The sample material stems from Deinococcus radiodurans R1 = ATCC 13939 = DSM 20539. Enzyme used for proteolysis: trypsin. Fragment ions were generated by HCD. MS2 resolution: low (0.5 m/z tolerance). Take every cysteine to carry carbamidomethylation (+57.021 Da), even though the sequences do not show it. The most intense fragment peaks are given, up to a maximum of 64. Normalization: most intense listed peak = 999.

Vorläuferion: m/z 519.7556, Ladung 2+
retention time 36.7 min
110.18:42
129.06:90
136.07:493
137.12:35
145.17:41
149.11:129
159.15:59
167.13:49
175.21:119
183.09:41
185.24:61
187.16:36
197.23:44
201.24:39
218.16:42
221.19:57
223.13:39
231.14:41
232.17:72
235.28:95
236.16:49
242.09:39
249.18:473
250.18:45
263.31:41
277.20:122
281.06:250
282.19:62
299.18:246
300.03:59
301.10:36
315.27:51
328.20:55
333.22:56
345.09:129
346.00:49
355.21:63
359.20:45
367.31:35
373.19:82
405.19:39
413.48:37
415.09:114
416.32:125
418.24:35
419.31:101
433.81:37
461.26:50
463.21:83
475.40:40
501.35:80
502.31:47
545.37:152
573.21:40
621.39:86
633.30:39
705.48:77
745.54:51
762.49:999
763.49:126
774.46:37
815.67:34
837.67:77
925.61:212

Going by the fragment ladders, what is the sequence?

Precursor: m/z 519.7556; charge: 2+; neutral mass: 1037.497 Da.

y fragments, read from the C-terminus, starting with one water and one proton (19.018):
y1 175.21: +156.19 = R
y ion 416.32: +241.11 = a gap that could be K/Q + L/I
y ion 545.37: +129.05 = E
y ion 705.48: +160.11 = C(+57.02)
y ion 762.49: +57.01 = G
y ion 925.61: +163.12 = Y
Mass difference, last y ion to MH+: 112.89 = L/I

Reading, N- to C-terminus: LYGCE(241.11 Da)R (unresolved stretches are given as masses). L is written for L/I.

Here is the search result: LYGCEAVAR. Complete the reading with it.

241.11: AVA, 241.143 by calculation
Total: 1037.496 Da calculated, 1037.497 Da from the precursor.

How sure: 99%
Fragment annotation: 175.21: y1; 416.32: y4; 545.37: y5; 705.48: y6; 762.49: y7; 925.61: y8; 463.21: y8(2+); 277.20: b2; 328.20: y3-17; 249.18: a2; 136.07: imm Y; 763.49: y7 M+1